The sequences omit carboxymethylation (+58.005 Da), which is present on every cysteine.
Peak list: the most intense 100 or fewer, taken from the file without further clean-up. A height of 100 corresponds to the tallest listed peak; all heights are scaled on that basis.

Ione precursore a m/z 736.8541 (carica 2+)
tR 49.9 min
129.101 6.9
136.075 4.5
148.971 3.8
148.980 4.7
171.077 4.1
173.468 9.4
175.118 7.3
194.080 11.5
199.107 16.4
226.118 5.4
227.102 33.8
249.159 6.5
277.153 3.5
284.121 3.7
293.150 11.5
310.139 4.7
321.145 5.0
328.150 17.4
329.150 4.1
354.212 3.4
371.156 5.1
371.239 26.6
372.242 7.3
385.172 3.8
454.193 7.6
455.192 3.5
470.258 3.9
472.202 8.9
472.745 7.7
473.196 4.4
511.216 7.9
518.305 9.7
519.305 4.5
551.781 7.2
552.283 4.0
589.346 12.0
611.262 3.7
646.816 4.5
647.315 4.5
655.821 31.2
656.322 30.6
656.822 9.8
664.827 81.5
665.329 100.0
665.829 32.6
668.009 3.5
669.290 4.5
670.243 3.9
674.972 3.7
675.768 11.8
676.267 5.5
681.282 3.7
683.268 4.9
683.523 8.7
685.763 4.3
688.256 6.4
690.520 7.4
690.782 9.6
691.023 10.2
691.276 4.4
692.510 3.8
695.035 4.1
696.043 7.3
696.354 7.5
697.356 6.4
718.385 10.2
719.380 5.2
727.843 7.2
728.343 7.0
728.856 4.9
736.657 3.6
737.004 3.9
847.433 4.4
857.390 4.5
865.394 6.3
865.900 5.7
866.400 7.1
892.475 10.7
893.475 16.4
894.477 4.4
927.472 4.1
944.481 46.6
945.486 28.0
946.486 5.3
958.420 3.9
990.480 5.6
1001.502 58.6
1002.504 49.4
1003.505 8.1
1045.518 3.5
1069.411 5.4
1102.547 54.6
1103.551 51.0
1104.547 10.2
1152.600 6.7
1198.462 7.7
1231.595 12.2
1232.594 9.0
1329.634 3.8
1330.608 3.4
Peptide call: GSPETGPEEAFPVR - 0.99
Modified residues: none
Molecular formula: C64H97N17O23
Calculated monoisotopic mass: 1471.6943 Da
Bonds covered: 11 of 13
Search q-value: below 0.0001
Observed mass: 1471.694 Da
Order taken from the database: G1-S2, P12-V13
Assigned peaks: y1 = 175.118 | int(PE-28) = 199.107 | int(PE) = 227.102 | int(GPE) = 284.121 | int(PET-18) = 310.139 | int(PET) = 328.150 | int(PET) iso1 = 329.150 | y3-17 = 354.212 | b4 = 371.156 | y3 = 371.239 | y3 iso1 = 372.242 | int(PETG) = 385.172 | b5-18 = 454.193 | b5-18 iso1 = 455.192 | b5 = 472.202 | y8^2 = 472.745 | b6-18 = 511.216 | y4 = 518.305 | y4 iso1 = 519.305 | y10^2 = 551.781 | y10^2 iso1 = 552.283 | y5 = 589.346 | int(PETGPE) = 611.262 | y12-18^2 = 655.821 | y12-18^2 iso1 = 656.322 | y12-18^2 iso2 = 656.822 | y12^2 = 664.827 | y12^2 iso1 = 665.329 | y12^2 iso2 = 665.829 | y6 = 718.385 | precursor-18^2 = 727.843 | precursor-18^2 iso1 = 728.343 | y7 = 847.433 | y8 = 944.481 | y8 iso1 = 945.486 | y8 iso2 = 946.486 | y9 = 1001.502 | y9 iso1 = 1002.504 | y9 iso2 = 1003.505 | y10 = 1102.547 | y10 iso1 = 1103.551 | y10 iso2 = 1104.547 | y11 = 1231.595 | y11 iso1 = 1232.594

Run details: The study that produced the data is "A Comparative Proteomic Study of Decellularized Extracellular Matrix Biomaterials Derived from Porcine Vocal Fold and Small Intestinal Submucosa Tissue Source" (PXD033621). The analysed material came from Sus scrofa. Experimental condition: material: vocal fold; treatment: native (not decellularized). Digestion protease: trypsin. Instrument = Orbitrap Fusion.